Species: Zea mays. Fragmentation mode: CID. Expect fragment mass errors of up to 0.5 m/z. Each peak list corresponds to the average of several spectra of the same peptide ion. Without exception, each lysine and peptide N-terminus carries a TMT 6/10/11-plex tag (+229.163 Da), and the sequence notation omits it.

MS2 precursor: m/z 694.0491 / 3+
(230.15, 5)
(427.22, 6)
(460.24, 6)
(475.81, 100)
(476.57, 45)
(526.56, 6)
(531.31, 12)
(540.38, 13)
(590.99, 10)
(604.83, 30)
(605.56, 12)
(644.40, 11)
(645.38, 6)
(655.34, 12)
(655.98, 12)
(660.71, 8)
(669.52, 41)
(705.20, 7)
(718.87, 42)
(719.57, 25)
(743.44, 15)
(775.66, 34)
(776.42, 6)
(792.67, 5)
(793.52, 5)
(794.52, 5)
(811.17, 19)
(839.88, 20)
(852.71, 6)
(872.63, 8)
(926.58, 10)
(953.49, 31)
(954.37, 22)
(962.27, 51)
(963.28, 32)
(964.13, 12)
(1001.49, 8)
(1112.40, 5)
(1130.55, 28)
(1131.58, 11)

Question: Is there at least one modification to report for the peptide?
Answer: No, nothing to report.

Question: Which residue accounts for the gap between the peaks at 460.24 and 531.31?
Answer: The gap comes to 71.07. The residue that fits is alanine (A), residue mass 71.04.

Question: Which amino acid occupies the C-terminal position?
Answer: Arginine, R.

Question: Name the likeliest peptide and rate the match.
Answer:
#1 FKTDEEEVIAGLDR (prob. 0.99)

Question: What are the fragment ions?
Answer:
y4	460.24
y5	531.31
y6	644.40
y7	743.44
y8	872.63
y9	1001.49
y10	1130.55
y13(2+)	852.71
b4(2+)	475.81
b5(2+)	540.38
b6(2+)	604.83
b7(2+)	669.52
b8(2+)	718.87
b9(2+)	775.66
b10(2+)	811.17
b11(2+)	839.88
b13(2+)	953.49
y6 iso1	645.38
y10 iso1	1131.58

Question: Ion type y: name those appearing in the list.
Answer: y4, y5, y6, y7, y8, y9, y10 and y13.